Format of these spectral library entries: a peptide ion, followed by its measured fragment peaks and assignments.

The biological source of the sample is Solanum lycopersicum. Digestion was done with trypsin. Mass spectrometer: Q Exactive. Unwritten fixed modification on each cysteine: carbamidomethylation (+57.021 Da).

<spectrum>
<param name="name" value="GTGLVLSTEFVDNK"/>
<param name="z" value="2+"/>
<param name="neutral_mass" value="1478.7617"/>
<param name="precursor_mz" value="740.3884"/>
<ms2>
  <Peak mz="120.081" int="0.16" ann="immonium F"/>
  <Peak mz="129.102" int="0.25" ann="y1-18"/>
  <Peak mz="130.086" int="0.05" ann="y1-17"/>
  <Peak mz="133.086" int="0.26"/>
  <Peak mz="136.076" int="0.17"/>
  <Peak mz="143.118" int="0.11" ann="internal GL-28"/>
  <Peak mz="147.113" int="0.09" ann="y1"/>
  <Peak mz="159.076" int="0.14" ann="b2"/>
  <Peak mz="171.113" int="0.10" ann="internal GL"/>
  <Peak mz="185.165" int="0.12"/>
  <Peak mz="198.087" int="0.38" ann="b3-18"/>
  <Peak mz="216.098" int="0.22" ann="b3"/>
  <Peak mz="226.118" int="0.06"/>
  <Peak mz="227.140" int="0.11"/>
  <Peak mz="244.166" int="0.11"/>
  <Peak mz="261.156" int="0.33" ann="y2"/>
  <Peak mz="270.182" int="0.11" ann="internal GLV"/>
  <Peak mz="283.176" int="0.21"/>
  <Peak mz="284.160" int="0.09"/>
  <Peak mz="301.188" int="0.50" ann="a4"/>
  <Peak mz="329.182" int="0.42" ann="b4"/>
  <Peak mz="376.182" int="0.37" ann="y3"/>
  <Peak mz="382.247" int="0.11"/>
  <Peak mz="383.230" int="0.11"/>
  <Peak mz="400.255" int="0.29" ann="a5"/>
  <Peak mz="410.240" int="0.20" ann="b5-18"/>
  <Peak mz="428.252" int="0.17" ann="b5"/>
  <Peak mz="465.197" int="0.12" ann="internal STEF"/>
  <Peak mz="475.253" int="0.20" ann="y4"/>
  <Peak mz="513.342" int="0.10"/>
  <Peak mz="622.317" int="0.21" ann="y5"/>
  <Peak mz="751.364" int="0.11" ann="y6"/>
  <Peak mz="792.379" int="0.10"/>
  <Peak mz="852.407" int="0.24" ann="y7"/>
  <Peak mz="909.398" int="0.05"/>
  <Peak mz="921.442" int="0.09" ann="y8-18"/>
  <Peak mz="939.443" int="0.82" ann="y8"/>
  <Peak mz="1034.511" int="0.05" ann="y9-18"/>
  <Peak mz="1052.526" int="1.00" ann="y9"/>
  <Peak mz="1151.596" int="0.45" ann="y10"/>
</ms2>
</spectrum>
Certainty: almost certain

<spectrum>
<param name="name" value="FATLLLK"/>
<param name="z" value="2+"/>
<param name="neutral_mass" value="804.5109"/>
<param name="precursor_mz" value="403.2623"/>
<ms2>
  <Peak mz="115.297" int="0.02"/>
  <Peak mz="120.081" int="1.00" ann="immonium F"/>
  <Peak mz="124.109" int="0.02"/>
  <Peak mz="129.102" int="0.08" ann="y1-18"/>
  <Peak mz="130.086" int="0.04" ann="y1-17"/>
  <Peak mz="143.118" int="0.15"/>
  <Peak mz="147.113" int="0.15" ann="y1"/>
  <Peak mz="175.119" int="0.11"/>
  <Peak mz="187.145" int="0.04" ann="internal TL-28"/>
  <Peak mz="191.118" int="0.15" ann="a2"/>
  <Peak mz="215.139" int="0.10" ann="internal TL"/>
  <Peak mz="219.113" int="0.05" ann="b2"/>
  <Peak mz="233.165" int="0.08"/>
  <Peak mz="260.196" int="0.05" ann="y2"/>
  <Peak mz="261.160" int="0.09"/>
  <Peak mz="262.139" int="0.08"/>
  <Peak mz="268.167" int="0.04" ann="internal ATL-18"/>
  <Peak mz="286.176" int="0.02" ann="internal ATL"/>
  <Peak mz="288.203" int="0.05"/>
  <Peak mz="328.224" int="0.11" ann="internal TLL"/>
  <Peak mz="373.284" int="0.04" ann="y3"/>
  <Peak mz="375.154" int="0.02"/>
  <Peak mz="375.225" int="0.08"/>
  <Peak mz="420.991" int="0.03"/>
  <Peak mz="587.413" int="0.11" ann="y5"/>
  <Peak mz="635.379" int="0.03"/>
  <Peak mz="658.448" int="0.05" ann="y6"/>
</ms2>
</spectrum>
Certainty: highly likely

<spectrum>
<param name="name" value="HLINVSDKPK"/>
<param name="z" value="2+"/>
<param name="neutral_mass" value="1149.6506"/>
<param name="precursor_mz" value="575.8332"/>
<ms2>
  <Peak mz="110.072" int="1.00" ann="immonium H"/>
  <Peak mz="129.103" int="0.55" ann="y1-18"/>
  <Peak mz="138.066" int="0.10"/>
  <Peak mz="147.113" int="0.19" ann="y1"/>
  <Peak mz="175.119" int="0.06"/>
  <Peak mz="178.134" int="0.05"/>
  <Peak mz="185.111" int="0.05"/>
  <Peak mz="199.181" int="0.06"/>
  <Peak mz="213.106" int="0.10"/>
  <Peak mz="223.155" int="0.94" ann="a2"/>
  <Peak mz="226.119" int="0.06"/>
  <Peak mz="226.155" int="0.25" ann="y2-18"/>
  <Peak mz="228.135" int="0.12" ann="internal IN"/>
  <Peak mz="244.130" int="0.11" ann="internal DK"/>
  <Peak mz="244.166" int="0.62" ann="y2"/>
  <Peak mz="245.078" int="0.05"/>
  <Peak mz="251.150" int="0.96" ann="b2"/>
  <Peak mz="272.173" int="0.05"/>
  <Peak mz="331.161" int="0.06" ann="internal SDK"/>
  <Peak mz="341.220" int="0.06" ann="internal LIN"/>
  <Peak mz="346.223" int="0.24" ann="b3-18"/>
  <Peak mz="355.145" int="0.06"/>
  <Peak mz="364.234" int="0.23" ann="b3"/>
  <Peak mz="372.257" int="0.18" ann="y3"/>
  <Peak mz="428.274" int="0.06"/>
  <Peak mz="478.279" int="0.11" ann="b4"/>
  <Peak mz="529.266" int="0.05"/>
  <Peak mz="533.752" int="0.16"/>
  <Peak mz="549.354" int="0.05"/>
  <Peak mz="566.281" int="0.06"/>
  <Peak mz="566.771" int="0.06"/>
  <Peak mz="779.404" int="0.13" ann="b7"/>
  <Peak mz="787.432" int="0.25" ann="y7"/>
  <Peak mz="900.517" int="0.77" ann="y8"/>
  <Peak mz="907.498" int="0.05" ann="b8"/>
  <Peak mz="909.473" int="0.05"/>
  <Peak mz="924.326" int="0.10"/>
  <Peak mz="972.453" int="0.05"/>
  <Peak mz="1013.596" int="0.21" ann="y9"/>
  <Peak mz="1066.494" int="0.11"/>
</ms2>
</spectrum>
Certainty: almost certain

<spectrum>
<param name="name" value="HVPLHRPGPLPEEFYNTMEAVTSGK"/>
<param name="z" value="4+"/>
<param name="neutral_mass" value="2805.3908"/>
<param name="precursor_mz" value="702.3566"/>
<ms2>
  <Peak mz="110.072" int="0.29" ann="immonium H"/>
  <Peak mz="120.081" int="0.55" ann="immonium F"/>
  <Peak mz="129.103" int="0.12" ann="y1-18"/>
  <Peak mz="136.076" int="0.72" ann="immonium Y"/>
  <Peak mz="147.113" int="0.09" ann="y1"/>
  <Peak mz="159.091" int="0.14"/>
  <Peak mz="175.119" int="0.07"/>
  <Peak mz="187.108" int="0.13" ann="y2-17"/>
  <Peak mz="201.123" int="0.10" ann="internal VT"/>
  <Peak mz="204.135" int="0.15" ann="y2"/>
  <Peak mz="209.140" int="0.82" ann="a2"/>
  <Peak mz="237.135" int="1.00" ann="b2"/>
  <Peak mz="272.124" int="0.09"/>
  <Peak mz="291.167" int="0.16" ann="y3"/>
  <Peak mz="373.258" int="0.07"/>
  <Peak mz="392.214" int="0.28" ann="y4"/>
  <Peak mz="487.267" int="0.09" ann="b13^3+"/>
  <Peak mz="491.283" int="0.12" ann="y5"/>
  <Peak mz="552.825" int="0.08" ann="b10^2+"/>
  <Peak mz="562.319" int="0.21" ann="y6"/>
  <Peak mz="612.330" int="0.14"/>
  <Peak mz="685.871" int="0.07"/>
  <Peak mz="686.365" int="0.09"/>
  <Peak mz="691.364" int="0.36" ann="y7"/>
  <Peak mz="730.395" int="0.23" ann="b13^2+"/>
  <Peak mz="730.893" int="0.27" ann="b13^2+ iso1"/>
  <Peak mz="803.927" int="0.27" ann="b14^2+"/>
  <Peak mz="822.403" int="0.25" ann="y8"/>
  <Peak mz="868.516" int="0.13"/>
  <Peak mz="885.450" int="0.09"/>
  <Peak mz="891.512" int="0.10"/>
  <Peak mz="923.448" int="0.17" ann="y9"/>
  <Peak mz="1019.520" int="0.11"/>
  <Peak mz="1020.487" int="0.10"/>
  <Peak mz="1037.499" int="0.16" ann="y10"/>
  <Peak mz="1223.655" int="0.25"/>
  <Peak mz="1342.730" int="0.08"/>
  <Peak mz="1370.721" int="0.29"/>
  <Peak mz="1533.790" int="0.10"/>
  <Peak mz="1647.832" int="0.08"/>
</ms2>
</spectrum>
Certainty: almost certain